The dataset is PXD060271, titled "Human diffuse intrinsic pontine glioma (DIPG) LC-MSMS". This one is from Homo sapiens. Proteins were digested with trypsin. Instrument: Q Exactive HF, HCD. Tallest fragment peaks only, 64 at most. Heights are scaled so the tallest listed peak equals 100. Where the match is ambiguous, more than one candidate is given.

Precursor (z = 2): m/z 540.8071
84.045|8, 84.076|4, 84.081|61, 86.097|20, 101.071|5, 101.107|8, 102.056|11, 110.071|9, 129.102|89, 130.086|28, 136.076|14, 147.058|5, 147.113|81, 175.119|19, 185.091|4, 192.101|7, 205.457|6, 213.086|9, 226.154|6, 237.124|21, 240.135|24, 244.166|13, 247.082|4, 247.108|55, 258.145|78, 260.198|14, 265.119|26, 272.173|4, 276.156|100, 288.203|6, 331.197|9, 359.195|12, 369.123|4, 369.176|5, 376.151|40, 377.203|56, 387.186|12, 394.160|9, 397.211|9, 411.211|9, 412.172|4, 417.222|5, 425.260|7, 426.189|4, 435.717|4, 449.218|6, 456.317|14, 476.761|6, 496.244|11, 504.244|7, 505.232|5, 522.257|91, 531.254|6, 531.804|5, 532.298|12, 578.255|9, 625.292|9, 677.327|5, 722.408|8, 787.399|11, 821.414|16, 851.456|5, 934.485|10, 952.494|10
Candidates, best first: {"KTEHEPVIK": "confident, 99%"}
Mods: none; Calculated monoisotopic mass: 1079.5975 Da; Precursor mass error: +2.0 ppm; Protein: Transcription initiation factor TFIID subunit 1 (TAF1, P21675); Observed mass: 1079.600 Da; Stretches of unproven order: P6-V7
Labelled peaks:
84.045|8 imm(E-H2O), 84.076|4 none, 84.081|61 imm(K-NH3), 86.097|20 imm(L/I), 101.071|5 none, 101.107|8 a1, 102.056|11 imm(E), 110.071|9 imm(H), 129.102|89 y1-H2O, 130.086|28 y1-NH3, 136.076|14 none, 147.058|5 none, 147.113|81 y1, 175.119|19 none, 185.091|4 none, 192.101|7 none, 205.457|6 none, 213.086|9 none, 226.154|6 none, 237.124|21 none, 240.135|24 none, 244.166|13 none, 247.082|4 none, 247.108|55 none, 258.145|78 none, 260.198|14 y2, 265.119|26 none, 272.173|4 none, 276.156|100 none, 288.203|6 none, 331.197|9 a3, 359.195|12 b3, 369.123|4 none, 369.176|5 none, 376.151|40 none, 377.203|56 none, 387.186|12 none, 394.160|9 none, 397.211|9 none, 411.211|9 b7(2+), 412.172|4 none, 417.222|5 y7-H2O(2+), 425.260|7 none, 426.189|4 none, 435.717|4 none, 449.218|6 none, 456.317|14 y4, 476.761|6 y8(2+), 496.244|11 b4, 504.244|7 none, 505.232|5 none, 522.257|91 none, 531.254|6 none, 531.804|5 precursor-H2O(2+), 532.298|12 precursor-NH3(2+), 578.255|9 none, 625.292|9 b5, 677.327|5 none, 722.408|8 y6, 787.399|11 none, 821.414|16 b7, 851.456|5 y7, 934.485|10 b8, 952.494|10 y8